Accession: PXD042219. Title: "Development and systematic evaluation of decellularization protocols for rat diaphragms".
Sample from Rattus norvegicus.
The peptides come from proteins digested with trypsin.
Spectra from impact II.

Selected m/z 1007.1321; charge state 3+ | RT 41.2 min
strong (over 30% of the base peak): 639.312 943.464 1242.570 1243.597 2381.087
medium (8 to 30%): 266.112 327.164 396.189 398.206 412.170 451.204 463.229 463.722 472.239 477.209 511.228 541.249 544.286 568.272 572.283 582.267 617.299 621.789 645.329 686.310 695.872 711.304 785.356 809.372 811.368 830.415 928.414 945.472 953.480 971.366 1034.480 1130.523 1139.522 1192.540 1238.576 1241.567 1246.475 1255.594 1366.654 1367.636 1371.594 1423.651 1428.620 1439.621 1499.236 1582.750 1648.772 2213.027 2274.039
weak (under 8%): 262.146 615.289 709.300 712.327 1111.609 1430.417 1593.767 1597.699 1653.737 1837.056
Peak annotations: 262.146 [y2], 544.286 [y6], 645.329 [y7], 830.415 [y9], 943.464 [y10], 472.239 [y10++], 1242.570 [y13], 621.789 [y13++], 1371.594 [y14], 686.310 [y14++], 1428.620 [y15], 1653.737 [y18], 2381.087 [y25], 568.272 [b7], 639.312 [b8], 809.372 [b10], 1034.480 [b12], 1238.576 [b14], 1366.654 [b15], 1423.651 [b16], 1648.772 [b19], 463.229 [y10-H2O++], 463.722 [y10-NH3++], 266.112 [b3-H2O], 327.164 [int. TGPA], 396.189 [int. P[+15.9949]GPQ], 398.206 [int. P[+15.9949]GAVG], 615.289 [int. PQGFQG]
Peptide: GP[+15.9949]P[+15.9949]GAVGAP[+15.9949]GPQGFQGPAGEP[+15.9949]GEP[+15.9949]GQTGPAGSR [very low]